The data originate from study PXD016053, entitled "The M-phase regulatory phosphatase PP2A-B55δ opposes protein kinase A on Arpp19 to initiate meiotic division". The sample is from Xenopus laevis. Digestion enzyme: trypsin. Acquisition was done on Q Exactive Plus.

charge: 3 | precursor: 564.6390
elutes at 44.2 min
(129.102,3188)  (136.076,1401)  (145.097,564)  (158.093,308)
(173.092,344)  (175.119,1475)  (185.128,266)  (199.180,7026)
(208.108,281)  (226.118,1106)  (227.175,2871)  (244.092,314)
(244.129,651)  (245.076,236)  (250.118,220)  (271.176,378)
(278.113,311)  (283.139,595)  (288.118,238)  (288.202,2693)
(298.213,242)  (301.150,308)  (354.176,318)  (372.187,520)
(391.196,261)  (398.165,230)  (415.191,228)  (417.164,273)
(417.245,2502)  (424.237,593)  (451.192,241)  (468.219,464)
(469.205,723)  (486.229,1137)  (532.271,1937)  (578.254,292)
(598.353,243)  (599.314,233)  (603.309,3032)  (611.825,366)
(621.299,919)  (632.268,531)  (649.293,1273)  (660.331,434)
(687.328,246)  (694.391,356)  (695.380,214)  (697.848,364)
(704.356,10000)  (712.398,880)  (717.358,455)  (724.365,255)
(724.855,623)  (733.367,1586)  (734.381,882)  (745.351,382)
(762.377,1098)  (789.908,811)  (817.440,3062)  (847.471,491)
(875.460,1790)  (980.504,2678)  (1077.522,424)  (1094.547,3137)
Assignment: ILAGDKNYITADELR
Assignment confidence: 99%
Close rivals: none
Intensity explained: 79%
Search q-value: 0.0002
Precursor neutral mass: 1690.895 Da
Annotated peaks: 136.076 Imm-Y | 145.097 internal TA-CO | 158.093 y1-NH3 | 173.092 internal TA | 175.119 y1 | 185.128 internal LA | 199.180 a2 | 227.175 b2 | 244.092 internal AGD | 244.129 internal DK | 245.076 internal DE | 250.118 internal NY-CO | 271.176 y2-NH3 | 278.113 internal NY | 288.118 internal TAD | 288.202 y2 | 298.213 b3 | 301.150 internal GDK | 372.187 internal AGDK | 391.196 internal NYI | 415.191 internal GDKN | 417.164 internal TADE | 417.245 y3 | 532.271 y4 | 598.353 b6 | 603.309 y5 | 611.825 y10^2+ | 660.331 y11-H2O^2+ | 687.328 y6-NH3 | 694.391 b7-H2O | 697.848 y12^2+ | 704.356 y6 | 712.398 b7 | 724.365 y13-H2O^2+ | 724.855 y13-NH3^2+ | 733.367 y13^2+ | 789.908 y14^2+ | 817.440 y7 | 847.471 a8 | 875.460 b8 | 980.504 y8 | 1077.522 y9-NH3 | 1094.547 y9